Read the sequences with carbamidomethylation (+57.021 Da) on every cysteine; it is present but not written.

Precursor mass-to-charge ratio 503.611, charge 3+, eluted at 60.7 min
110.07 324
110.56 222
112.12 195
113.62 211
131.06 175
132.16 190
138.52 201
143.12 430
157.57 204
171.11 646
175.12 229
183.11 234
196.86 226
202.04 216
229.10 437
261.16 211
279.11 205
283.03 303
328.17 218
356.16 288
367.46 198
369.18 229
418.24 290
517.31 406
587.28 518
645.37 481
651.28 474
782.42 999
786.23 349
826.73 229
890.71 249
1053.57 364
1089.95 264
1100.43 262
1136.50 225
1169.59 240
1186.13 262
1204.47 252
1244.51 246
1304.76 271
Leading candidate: LGAVDATVHQVVSGR
Estimated probability: 0.99
PTMs: none; Elemental formula: C64H109N21O21; Theoretical neutral mass: 1507.8107 Da; Measured neutral mass: 1507.811 Da
Identified fragments: 110.07 -> Imm-H; 143.12 -> a2; 171.11 -> b2; 175.12 -> y1; 418.24 -> y4; 517.31 -> y5; 645.37 -> y6; 782.42 -> y7; 1053.57 -> y10

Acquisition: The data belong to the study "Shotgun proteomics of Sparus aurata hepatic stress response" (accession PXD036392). The sample under study is from Sparus aurata. Sample conditions: material: liver; trial: hypoxia; time: 48 h. Digestion enzyme: trypsin. The peptides were measured on Q Exactive.